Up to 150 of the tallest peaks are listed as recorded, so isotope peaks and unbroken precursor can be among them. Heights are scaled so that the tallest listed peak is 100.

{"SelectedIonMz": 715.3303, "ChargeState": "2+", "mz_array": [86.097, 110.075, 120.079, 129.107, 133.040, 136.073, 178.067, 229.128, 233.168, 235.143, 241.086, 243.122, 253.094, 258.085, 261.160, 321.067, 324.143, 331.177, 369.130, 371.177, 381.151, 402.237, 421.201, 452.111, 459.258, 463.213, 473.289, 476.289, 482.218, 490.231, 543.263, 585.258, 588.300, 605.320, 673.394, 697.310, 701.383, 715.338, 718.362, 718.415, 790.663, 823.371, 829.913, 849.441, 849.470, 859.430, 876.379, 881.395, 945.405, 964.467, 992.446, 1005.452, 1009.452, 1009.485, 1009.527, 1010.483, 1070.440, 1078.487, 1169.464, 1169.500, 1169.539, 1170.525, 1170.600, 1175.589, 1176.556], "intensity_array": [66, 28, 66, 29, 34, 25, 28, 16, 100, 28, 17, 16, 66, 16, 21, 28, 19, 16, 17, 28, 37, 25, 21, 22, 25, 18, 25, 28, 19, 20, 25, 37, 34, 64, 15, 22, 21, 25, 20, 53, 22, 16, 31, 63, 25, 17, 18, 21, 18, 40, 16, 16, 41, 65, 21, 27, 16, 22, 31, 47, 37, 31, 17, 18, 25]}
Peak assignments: 476.289: y4, 605.320: y5, 718.415: y6, 849.441: y7, 1009.485: y8, 1169.500: y9, 585.258: y9++, 261.160: b2, 459.258: y4-NH3, 588.300: y5-NH3, 701.383: y6-NH3, 992.446: y8-NH3, 233.168: a2, 715.338: p++, 452.111: internal-C[Carbamidomethyl]C[Carbamidomethyl]M, 86.097: imm(L/I), 120.079: imm(F), 1010.483: y8 M+1
ID: FLC[Carbamidomethyl]C[Carbamidomethyl]MLETVTR
Reliability: near certain
Molecular formula: C60H100N16O18S3
Monoisotopic mass: 1428.6564 Da
Intensity explained: 41%
Protein match: THO complex subunit 2 (THOC2, Q8NI27)
Precursor neutral mass: 1428.646 Da
Order not shown by the fragments: F1-L2, T8-R11

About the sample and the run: The sample analysed here came from Homo sapiens. Tryptic peptides from 4 µg cell lysate, injected onto 2 m monolithic silica C18 capillary column (100 µm i.d.), 8 h gradient at 500 nL/min, TripleTOF 5600. Sample conditions: material: induced pluripotent stem cells; strain: 32R1-P32. Cleaved with trypsin. Instrument | TripleTOF 5600.